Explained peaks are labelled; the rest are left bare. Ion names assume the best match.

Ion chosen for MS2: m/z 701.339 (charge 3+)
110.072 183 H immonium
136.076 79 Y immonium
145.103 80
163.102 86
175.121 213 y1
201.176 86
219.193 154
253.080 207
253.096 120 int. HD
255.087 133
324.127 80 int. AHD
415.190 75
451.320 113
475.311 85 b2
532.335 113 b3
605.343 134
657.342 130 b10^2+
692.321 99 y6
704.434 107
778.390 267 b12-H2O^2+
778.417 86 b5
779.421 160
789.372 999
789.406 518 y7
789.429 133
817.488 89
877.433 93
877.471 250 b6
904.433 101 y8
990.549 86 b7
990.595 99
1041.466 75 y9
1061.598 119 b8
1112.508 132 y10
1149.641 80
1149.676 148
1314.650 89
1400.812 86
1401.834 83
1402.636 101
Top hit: [iTRAQ8plex]-GLGMN[Deamidated]VIAHDPYAPADR (confidence 95%)
PTMs: an iTRAQ 8-plex tag on the N-terminus and deamidation on N5 | Monoisotopic mass: 2101.0569 Da | Backbone bonds with an ion: 10 of 16 | Observed mass: 2100.995 Da | Order not fixed by the main ion series: G1-L2, M4-N5, Y12-D16

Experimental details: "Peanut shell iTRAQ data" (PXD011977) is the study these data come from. Source organism: Arachis hypogaea. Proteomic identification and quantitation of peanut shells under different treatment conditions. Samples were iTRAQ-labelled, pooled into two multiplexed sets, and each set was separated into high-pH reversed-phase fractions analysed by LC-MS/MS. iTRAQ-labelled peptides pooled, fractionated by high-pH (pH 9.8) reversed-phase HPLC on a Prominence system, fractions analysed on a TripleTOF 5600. Conditions of this sample: run type: fraction series; material: shell; extract: high-pH reversed-phase peptide fraction; itraq channels: mixed treatment conditions. The proteins underwent trypsin digestion. The data come from TripleTOF 5600.